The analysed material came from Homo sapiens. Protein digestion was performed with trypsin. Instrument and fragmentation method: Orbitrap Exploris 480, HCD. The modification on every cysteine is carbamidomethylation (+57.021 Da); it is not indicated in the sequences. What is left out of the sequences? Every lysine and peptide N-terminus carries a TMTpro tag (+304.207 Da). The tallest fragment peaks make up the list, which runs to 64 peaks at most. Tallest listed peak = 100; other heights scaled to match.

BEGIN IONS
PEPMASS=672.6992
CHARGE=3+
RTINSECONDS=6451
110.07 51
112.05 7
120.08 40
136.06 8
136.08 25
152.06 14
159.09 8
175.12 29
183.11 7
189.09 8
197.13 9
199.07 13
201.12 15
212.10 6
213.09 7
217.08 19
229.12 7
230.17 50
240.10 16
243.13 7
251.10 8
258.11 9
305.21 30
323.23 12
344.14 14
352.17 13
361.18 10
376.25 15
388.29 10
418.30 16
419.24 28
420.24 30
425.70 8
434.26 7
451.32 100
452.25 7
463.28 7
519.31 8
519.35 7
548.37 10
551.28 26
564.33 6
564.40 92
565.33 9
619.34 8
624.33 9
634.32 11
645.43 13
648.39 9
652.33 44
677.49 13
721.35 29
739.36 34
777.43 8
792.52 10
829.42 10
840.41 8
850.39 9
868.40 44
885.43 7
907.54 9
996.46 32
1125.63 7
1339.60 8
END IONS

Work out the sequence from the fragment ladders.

Precursor: m/z 672.6992; charge: 3+; neutral mass: 2015.076 Da.

y ions: C-terminus first, starting mass water plus a proton (19.018):
y1 451.32: +432.30 = K(+304.21)
y2 564.40: +113.08 = L/I
y3 677.49: +113.09 = L/I
y4 792.52: +115.03 = D
y5 907.54: +115.02 = D
From: last y ion; to: whole peptide (MH+); difference: 1108.54 = a gap, left open

Reading the b ions from the N-terminus, with a proton (1.007) as the start:
b1 420.24: +419.23 = D with the terminal +304.21
b2 551.28: +131.04 = M
b3 652.33: +101.05 = T
b4 739.36: +87.03 = S
b5 868.40: +129.04 = E
b6 996.46: +128.06 = Q
b ion 1339.60: +343.14 = a gap, left open
Interval from the last b ion to the full peptide (MH+ less H2O): 658.47 = a gap, left open

The complement of y 907.54 lies 113.09 from b 996.46: L/I

The matching peptide is DMTSEQLDDILK; 2015.074 Da is its calculated mass. The masses do not tell L from I, so that choice is not read from the ladders.

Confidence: almost certain
Fragment annotation: int(TS) = 189.09, int(SE-H2O) = 199.07, int(LD-CO) = 201.12, int(SE) = 217.08, int(LD) = 229.12, int(EQ-H2O) = 240.10, int(EQ) = 258.11, tag ion = 305.21, int(LDD) = 344.14, b1 = 420.24, y1 = 451.32, b2 = 551.28, y2 = 564.40, a3 = 624.33, b3-H2O = 634.32, b3 = 652.33, y3 = 677.49, b4-H2O = 721.35, b4 = 739.36, y4 = 792.52, a5 = 840.41, b5-H2O = 850.39, b5 = 868.40, y5 = 907.54, b6 = 996.46, b9 = 1339.60